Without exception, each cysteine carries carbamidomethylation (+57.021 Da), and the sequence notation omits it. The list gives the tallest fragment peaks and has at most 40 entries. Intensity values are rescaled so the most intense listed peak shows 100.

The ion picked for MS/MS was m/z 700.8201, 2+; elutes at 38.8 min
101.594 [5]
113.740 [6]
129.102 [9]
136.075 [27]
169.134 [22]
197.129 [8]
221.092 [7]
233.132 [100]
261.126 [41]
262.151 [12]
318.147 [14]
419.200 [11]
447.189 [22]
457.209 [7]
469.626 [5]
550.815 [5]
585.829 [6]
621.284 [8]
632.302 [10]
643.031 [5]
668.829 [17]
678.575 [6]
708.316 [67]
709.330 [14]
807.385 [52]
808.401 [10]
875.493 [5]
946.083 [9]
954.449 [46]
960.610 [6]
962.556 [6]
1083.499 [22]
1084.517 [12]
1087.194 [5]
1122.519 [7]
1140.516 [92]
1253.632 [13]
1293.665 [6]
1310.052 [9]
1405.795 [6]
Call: M(+15.99)LGEFVSETESR
Certainty: secure
Other candidates: none
Modifications: oxidation on M1 | Formula: C58H93N15O23S | Monoisotopic mass: 1399.6289 Da | Error: -2.4 ppm | Matched intensity: 66% | Bonds covered: 7 of 11 | Taxon: Homo sapiens | Residues the ladder does not order: M1-L2, E8-E10, S11-R12
Ions assigned: 233.132 [a(2)], 1140.516 [y(10)], 708.316 [y(6)], 807.385 [y(7)], 954.449 [y(8)], 261.126 [b(2)], 1083.499 [y(9)], 447.189 [b(4)], 318.147 [b(3)], 262.151 [y(2)], 197.129 [b(2)-64], 621.284 [y(5)], 1122.519 [y(10)-18]

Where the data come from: Taxon: Homo sapiens. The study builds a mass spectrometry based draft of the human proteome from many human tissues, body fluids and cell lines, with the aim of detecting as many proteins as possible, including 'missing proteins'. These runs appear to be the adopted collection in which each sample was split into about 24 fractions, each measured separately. The spectra were recorded with HCD fragmentation.